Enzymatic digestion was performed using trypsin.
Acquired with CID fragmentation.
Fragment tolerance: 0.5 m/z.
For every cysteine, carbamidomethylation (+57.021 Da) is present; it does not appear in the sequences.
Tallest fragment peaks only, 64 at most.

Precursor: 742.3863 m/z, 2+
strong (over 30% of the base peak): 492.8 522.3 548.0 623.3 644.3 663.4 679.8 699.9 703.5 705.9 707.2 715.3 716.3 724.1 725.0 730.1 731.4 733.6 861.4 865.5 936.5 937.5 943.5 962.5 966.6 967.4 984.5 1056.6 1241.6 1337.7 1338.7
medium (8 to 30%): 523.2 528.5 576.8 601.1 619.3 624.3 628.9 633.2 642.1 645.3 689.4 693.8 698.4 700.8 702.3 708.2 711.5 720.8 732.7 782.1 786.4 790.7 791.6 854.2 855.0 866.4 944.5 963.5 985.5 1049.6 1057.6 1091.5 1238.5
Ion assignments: y4 at 522.3, y5 +T at 623.3, y7 +EI at 865.5, y8 +A at 936.5, y9 +L at 1049.6, y11(2+) +FE at 663.4, b6 at 619.3, b8 +EI at 861.4, b9 +T at 962.5, b10 +E at 1091.5, b11 +F at 1238.5, b12 +V at 1337.7, p-H2O(2+) at 733.6, y4+i at 523.2, y5+i at 624.3, y7+i at 866.4, y8+i at 937.5, b9+i at 963.5, b12+i at 1338.7
Best hit: SAFELAEITEFVK
Match probability: 99%
Monoisotopic mass: 1482.7606 Da | Matched intensity: 38% | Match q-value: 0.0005 | Precursor neutral mass: 1482.758 Da